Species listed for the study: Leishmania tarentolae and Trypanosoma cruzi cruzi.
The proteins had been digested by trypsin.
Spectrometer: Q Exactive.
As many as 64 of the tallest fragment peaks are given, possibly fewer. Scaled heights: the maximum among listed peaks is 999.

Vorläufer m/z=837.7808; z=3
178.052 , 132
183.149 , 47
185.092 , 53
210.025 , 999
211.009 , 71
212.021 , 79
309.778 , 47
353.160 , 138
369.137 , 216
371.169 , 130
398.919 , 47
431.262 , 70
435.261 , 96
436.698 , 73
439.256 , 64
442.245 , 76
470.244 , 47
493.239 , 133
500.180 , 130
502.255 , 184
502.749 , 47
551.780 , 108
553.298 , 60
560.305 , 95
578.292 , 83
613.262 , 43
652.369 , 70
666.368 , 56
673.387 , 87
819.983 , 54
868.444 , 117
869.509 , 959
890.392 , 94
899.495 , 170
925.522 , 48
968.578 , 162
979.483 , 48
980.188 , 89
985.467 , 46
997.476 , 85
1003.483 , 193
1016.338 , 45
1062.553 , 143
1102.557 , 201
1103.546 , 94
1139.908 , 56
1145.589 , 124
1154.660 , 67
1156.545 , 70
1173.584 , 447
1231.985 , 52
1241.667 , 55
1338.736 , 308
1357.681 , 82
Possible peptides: {"QYERDPTLVAPSWVPVLENLGK": 0.99}
Mods: none | Precursor error: +1.5 ppm | Share of listed intensity explained: 57% | Backbone bonds with an ion: 11 of 21 | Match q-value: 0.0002 | Order not shown by the fragments: Q1-T7, P15-V16, N19-K22
Assigned peaks:
m/z 185.092: int(PS)
m/z 353.160: int(PSW-H2O)
m/z 371.169: int(PSW)
m/z 431.262: y4
m/z 435.261: y8(2+)
m/z 436.698: b7-H2O(2+)
m/z 439.256: int(PVLE)
m/z 493.239: b8-H2O(2+)
m/z 502.255: b8(2+)
m/z 551.780: b9(2+)
m/z 553.298: int(PVLEN)
m/z 560.305: y5
m/z 578.292: b10-H2O(2+)
m/z 673.387: y6
m/z 869.509: y8
m/z 890.392: b7
m/z 968.578: y9
m/z 985.467: b8-H2O
m/z 1003.483: b8
m/z 1102.557: b9
m/z 1145.589: b20-H2O(2+)
m/z 1154.660: y10
m/z 1156.545: b10-NH3
m/z 1173.584: b10
m/z 1241.667: y11
m/z 1338.736: y12
m/z 1357.681: b12